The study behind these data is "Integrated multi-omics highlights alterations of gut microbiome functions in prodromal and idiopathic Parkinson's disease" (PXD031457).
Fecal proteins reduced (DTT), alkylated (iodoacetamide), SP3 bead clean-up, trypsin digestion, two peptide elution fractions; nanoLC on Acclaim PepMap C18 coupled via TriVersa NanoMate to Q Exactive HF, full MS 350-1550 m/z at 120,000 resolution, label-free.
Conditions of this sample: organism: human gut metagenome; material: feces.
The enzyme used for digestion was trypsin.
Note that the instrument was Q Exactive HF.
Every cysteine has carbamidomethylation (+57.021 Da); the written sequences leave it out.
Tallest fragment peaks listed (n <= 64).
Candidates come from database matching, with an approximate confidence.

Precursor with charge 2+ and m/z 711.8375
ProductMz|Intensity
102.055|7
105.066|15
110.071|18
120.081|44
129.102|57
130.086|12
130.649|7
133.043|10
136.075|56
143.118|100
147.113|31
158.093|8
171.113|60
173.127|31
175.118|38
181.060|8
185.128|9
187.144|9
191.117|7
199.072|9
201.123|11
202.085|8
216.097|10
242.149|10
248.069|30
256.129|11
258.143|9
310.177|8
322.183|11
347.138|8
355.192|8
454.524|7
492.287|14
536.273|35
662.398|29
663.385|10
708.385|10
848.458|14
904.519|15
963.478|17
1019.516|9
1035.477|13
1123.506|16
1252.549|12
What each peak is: {"immonium E": 102.055, "immonium F": 120.081, "immonium C(cam)": 133.043, "a2": 143.118, "y1-NH3": 158.093, "b2": 171.113, "y1": 175.118, "y2": 322.183, "y4": 492.287, "y6": 662.398, "y8": 848.458, "y9": 963.478, "y10": 1123.506, "y11": 1252.549}
Candidate peptides:
#1 AVECDGEGIGLFR, probability 0.99
Error: -0.3 ppm
Measured neutral mass: 1421.660 Da
Residues the ladder does not order: A1-V2, G6-E7, G8-I9, G10-L11